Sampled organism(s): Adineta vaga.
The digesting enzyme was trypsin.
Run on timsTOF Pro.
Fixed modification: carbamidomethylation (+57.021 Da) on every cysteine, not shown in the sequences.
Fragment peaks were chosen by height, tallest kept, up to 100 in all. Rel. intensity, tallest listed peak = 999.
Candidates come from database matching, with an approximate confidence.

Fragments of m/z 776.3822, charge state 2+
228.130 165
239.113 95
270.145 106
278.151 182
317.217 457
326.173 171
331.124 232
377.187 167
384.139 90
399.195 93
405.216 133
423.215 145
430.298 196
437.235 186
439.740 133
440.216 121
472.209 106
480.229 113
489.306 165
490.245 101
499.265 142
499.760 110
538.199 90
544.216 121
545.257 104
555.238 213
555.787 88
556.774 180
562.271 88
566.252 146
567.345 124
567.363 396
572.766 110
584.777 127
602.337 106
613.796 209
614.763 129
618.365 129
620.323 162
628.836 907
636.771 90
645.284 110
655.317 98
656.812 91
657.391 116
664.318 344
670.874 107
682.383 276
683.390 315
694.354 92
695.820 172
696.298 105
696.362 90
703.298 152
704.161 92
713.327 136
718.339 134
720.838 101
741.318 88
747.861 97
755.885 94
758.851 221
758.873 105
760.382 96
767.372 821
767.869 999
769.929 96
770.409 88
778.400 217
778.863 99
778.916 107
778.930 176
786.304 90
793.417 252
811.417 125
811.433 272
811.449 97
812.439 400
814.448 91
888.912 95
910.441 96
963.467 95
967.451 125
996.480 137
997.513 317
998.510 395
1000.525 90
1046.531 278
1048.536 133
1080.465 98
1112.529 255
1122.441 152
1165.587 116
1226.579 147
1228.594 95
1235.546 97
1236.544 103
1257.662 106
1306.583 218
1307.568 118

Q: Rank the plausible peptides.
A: (-17.03)-QLTNDWEDHLAVK
Reliability: 99%
Not ruled out: n/a

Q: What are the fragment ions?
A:
* 767.869 = prec-NH3++
* 767.372 = prec-H2O++
* 317.217 = y(3)
* 567.363 = y(5)
* 998.510 = y(8) M+1
* 664.318 = y(11)++
* 997.513 = y(8)
* 682.383 = y(6)
* 811.433 = y(7)
* 1112.529 = y(9)
* 793.417 = y(7)-H2O
* 331.124 = int(TND)
* 1306.583 = b(11)
* 555.238 = b(5)
* 613.796 = y(10)++
* 430.298 = y(4)
* 556.774 = y(9)++
* 326.173 = b(3)
* 1122.441 = b(9)
* 1226.579 = y(10)
* 499.265 = y(8)++
* 713.327 = a(6)
* 440.216 = b(4)
* 645.284 = b(11)-NH3++
* 1236.544 = b(10) M+1
* 490.245 = y(8)-H2O++
* 655.317 = y(11)-H2O++
* 1235.546 = b(10)
* 741.318 = b(6)